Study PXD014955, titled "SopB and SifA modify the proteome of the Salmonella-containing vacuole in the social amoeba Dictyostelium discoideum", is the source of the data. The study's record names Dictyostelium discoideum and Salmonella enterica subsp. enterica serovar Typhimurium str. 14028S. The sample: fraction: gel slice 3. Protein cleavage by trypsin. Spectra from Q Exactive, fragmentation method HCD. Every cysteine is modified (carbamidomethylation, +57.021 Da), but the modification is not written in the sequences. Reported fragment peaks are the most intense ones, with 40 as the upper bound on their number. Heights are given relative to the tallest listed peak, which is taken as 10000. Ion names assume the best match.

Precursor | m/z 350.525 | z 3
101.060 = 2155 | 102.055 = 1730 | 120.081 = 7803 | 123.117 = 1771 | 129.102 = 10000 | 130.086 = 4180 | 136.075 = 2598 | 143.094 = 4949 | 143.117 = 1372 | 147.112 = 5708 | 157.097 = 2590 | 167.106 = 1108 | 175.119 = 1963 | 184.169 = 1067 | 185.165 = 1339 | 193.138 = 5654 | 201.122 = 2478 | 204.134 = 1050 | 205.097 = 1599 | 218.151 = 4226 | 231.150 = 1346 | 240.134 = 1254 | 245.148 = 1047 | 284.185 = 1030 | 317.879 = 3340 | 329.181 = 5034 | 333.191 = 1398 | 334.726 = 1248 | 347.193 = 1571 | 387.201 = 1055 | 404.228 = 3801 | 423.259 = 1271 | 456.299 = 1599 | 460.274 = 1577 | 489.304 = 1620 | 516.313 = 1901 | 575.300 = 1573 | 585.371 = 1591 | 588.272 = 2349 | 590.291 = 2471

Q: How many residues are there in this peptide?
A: Its length is 9 residues.

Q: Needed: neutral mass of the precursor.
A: A neutral mass of 1048.553 Da follows from (m/z − 1.00728) × 3.

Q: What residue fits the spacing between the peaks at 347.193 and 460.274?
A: The spacing of 113.081 matches leucine or isoleucine (L/I), whose residue mass is 113.084.

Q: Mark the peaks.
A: Imm-E 102.06 | b2-H2O 2+ 120.08 | y1-H2O 129.10 | y1-NH3 130.09 | y1 147.11 | y2-NH3 201.12 | y2 218.15 | b2-NH3 240.13 | y3-H2O 329.18 | y3 347.19 | b3-NH3 387.20 | b3 404.23 | y4 460.27 | y5 575.30 | b5 590.29

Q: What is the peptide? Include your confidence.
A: KQFADLEAK (prob. 99%)

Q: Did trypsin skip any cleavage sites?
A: Missed cleavages: 1; C-terminal to K1.

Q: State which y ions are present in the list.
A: y1, y2, y3, y4 and y5.

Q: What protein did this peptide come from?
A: Myosin-2 heavy chain (mhcA, P08799, Dictyostelium discoideum), residues 1568 to 1576.

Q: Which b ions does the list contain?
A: b3 and b5.